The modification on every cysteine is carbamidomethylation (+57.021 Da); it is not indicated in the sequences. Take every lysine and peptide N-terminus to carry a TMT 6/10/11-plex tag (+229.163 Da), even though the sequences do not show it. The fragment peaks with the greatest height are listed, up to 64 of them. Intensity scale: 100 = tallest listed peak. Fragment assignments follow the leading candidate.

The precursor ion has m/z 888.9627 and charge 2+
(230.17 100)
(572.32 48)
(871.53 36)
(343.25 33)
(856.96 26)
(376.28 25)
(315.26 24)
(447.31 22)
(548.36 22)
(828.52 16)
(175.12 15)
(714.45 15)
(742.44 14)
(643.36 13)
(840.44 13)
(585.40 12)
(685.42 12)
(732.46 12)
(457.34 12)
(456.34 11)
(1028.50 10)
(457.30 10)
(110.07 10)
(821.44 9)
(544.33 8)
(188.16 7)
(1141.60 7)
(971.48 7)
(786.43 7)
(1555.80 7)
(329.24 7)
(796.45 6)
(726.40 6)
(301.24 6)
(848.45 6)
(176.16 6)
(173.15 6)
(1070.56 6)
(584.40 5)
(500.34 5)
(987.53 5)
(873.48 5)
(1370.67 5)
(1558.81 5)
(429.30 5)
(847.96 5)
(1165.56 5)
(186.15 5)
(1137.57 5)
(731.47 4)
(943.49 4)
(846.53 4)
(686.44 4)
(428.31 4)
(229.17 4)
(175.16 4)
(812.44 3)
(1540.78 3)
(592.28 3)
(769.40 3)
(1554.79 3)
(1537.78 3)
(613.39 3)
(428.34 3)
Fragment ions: 376.28 is y1 +K; 447.31 is y2 +A; 548.36 is y3 +T; 685.42 is y4 +H; 742.44 is y5 +G; 873.48 is y6 +M; 987.53 is y7 +N; 343.25 is b1 +I; 457.30 is b2 +N; 572.32 is b3 +D; 643.36 is b4 +A; 1070.56 is y8-64; 1141.60 is y9-64; 1370.67 is y11-64; 726.40 is b5-64; 840.44 is b6-64; 971.48 is b7-64; 1028.50 is b8-64; 1165.56 is b9-64; 315.26 is a1; 429.30 is a2; 544.33 is a3; 856.96 is parent-64(2+); 110.07 is imm(H); 230.17 is whole tag
Match: INDAM[Oxidation]NMGHTAK - 99%
Modified residues: oxidation on M5
Calculated monoisotopic mass: 1775.9064 Da
Precursor mass error: +2.5 ppm
Matched intensity: 61%
Bonds covered: 11 of 11
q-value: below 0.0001
From protein: Ubiquinone biosynthesis protein COQ9, mitochondrial (Coq9, Q8K1Z0)
Protein positions: 272-283
Protein's organism: Mus musculus
Residues the ladder does not order: none

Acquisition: Sample species: Mus musculus. Proteins were subjected to digestion with trypsin. Instrument of acquisition: Q Exactive HF.